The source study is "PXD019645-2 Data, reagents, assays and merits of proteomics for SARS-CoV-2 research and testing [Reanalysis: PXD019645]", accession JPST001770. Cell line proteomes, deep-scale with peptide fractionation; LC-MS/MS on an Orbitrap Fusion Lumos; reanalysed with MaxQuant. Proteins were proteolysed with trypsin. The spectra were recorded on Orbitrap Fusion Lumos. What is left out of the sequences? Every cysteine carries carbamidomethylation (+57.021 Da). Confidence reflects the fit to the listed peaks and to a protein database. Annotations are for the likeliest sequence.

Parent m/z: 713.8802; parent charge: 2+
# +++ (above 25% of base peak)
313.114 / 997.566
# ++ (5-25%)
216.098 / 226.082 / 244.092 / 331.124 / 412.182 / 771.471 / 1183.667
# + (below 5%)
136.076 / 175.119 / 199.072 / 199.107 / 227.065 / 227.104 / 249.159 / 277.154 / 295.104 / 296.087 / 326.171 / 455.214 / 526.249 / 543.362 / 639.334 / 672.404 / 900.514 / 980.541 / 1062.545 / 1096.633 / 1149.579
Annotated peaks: 175.119 y1 +R, 543.362 y5, 672.404 y6 +E, 771.471 y7 +V, 900.514 y8 +E, 997.566 y9 +P, 1096.633 y10 +V, 1183.667 y11 +S, 244.092 b2 +NE, 331.124 b3 +S, 980.541 y9-NH3, 226.082 b2-H2O, 227.065 b2-NH3, 313.114 b3-H2O, 412.182 b4-H2O, 216.098 a2, 199.107 internal-PE-CO, 227.104 internal-PE, 326.171 internal-VPE, 455.214 internal-PEVE, 526.249 internal-PEVEA, 639.334 internal-PEVEAL
Possible peptides:
- NESVPEVEALLAR (confident)
Mods: none
Chemical formula: C61H103N17O22
Theoretical neutral mass: 1425.7464 Da
Explained intensity: 93%
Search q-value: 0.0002
Residues the ladder does not order: N1-E2, A9-A12